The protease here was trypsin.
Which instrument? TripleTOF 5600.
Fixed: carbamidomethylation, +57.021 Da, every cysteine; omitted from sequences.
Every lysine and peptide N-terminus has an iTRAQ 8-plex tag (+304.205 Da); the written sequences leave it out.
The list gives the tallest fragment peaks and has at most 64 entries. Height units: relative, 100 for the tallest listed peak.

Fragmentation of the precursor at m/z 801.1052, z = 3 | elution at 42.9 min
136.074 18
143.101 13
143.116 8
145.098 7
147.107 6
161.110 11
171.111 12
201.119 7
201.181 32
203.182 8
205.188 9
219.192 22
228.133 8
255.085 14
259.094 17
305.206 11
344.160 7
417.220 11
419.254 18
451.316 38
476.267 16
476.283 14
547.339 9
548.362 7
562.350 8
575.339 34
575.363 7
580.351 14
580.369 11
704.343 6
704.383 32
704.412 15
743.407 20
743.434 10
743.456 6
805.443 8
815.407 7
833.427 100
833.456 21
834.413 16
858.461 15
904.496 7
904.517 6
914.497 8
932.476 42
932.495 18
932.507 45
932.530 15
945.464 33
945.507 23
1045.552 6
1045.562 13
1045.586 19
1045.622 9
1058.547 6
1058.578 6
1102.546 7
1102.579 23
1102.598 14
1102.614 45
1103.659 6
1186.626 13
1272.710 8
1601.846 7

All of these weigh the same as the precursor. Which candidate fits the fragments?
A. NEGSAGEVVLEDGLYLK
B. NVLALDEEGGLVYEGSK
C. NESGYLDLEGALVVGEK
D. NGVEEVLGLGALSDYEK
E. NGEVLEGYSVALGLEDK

It's D: NGVEEVLGLGALSDYEK.

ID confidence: 0.99
Annotation:
- 833.427: b5
- 451.316: y1
- 575.339: b3
- 704.383: b4
- 1045.586: b7
- 136.074: Imm-Y
- 932.495: b6
- 419.254: b1
- 858.461: y4
- 476.283: b2
- 1102.598: b8
- 1186.626: y8
- 580.369: y2
- 743.434: y3
- 914.497: b6-H2O
- 228.133: int. GLG
- 1272.710: b10
- 562.350: y2-H2O
- 815.407: b5-H2O
- 1058.578: y6